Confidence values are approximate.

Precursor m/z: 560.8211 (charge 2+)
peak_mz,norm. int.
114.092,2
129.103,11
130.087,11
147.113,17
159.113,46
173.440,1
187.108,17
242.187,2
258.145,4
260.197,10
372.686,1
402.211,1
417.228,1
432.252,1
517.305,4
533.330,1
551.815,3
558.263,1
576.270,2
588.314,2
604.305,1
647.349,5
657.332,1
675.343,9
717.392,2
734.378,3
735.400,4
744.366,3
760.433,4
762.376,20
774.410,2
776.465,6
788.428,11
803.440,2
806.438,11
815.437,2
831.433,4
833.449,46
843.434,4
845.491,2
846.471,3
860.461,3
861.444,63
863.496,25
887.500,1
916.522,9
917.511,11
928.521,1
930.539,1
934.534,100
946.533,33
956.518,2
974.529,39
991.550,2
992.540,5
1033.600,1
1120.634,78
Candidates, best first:
#1 SVASSRSSVLK 99%
Modified residues: none | Formula: C46H85N15O17 | Monoisotopic mass: 1119.6248 Da | Intensity explained: 90% | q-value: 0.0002 | Protein match: Endoribonuclease Dicer (DICER1, Q9UPY3) | Measured neutral mass: 1119.628 Da | Order not shown by the fragments: S5-R6
Labelled peaks: {"y1-18": 129.103, "y1-17": 130.087, "y1": 147.113, "a2": 159.113, "b2": 187.108, "y2-18": 242.187, "b3": 258.145, "y2": 260.197, "b8-18^2": 372.686, "int ASSR": 402.211, "y8^2": 432.252, "y10^2": 517.305, "y5": 533.330, "prec-18^2": 551.815, "b6": 588.314, "a7": 647.349, "b7-18": 657.332, "b7": 675.343, "a8": 734.378, "b8-18": 744.366, "b8": 762.376, "y7": 776.465, "a9": 833.449, "b9-18": 843.434, "y8-18": 845.491, "y8-17": 846.471, "b9": 861.444, "y8": 863.496, "y9-18": 916.522, "y9-17": 917.511, "y9": 934.534, "a10": 946.533, "b10-18": 956.518, "b10": 974.529, "y10": 1033.600, "prec": 1120.634}

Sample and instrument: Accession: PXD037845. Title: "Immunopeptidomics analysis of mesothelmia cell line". The sample was prepared from Homo sapiens. There was no protease digestion in this experiment. The data come from Orbitrap Fusion.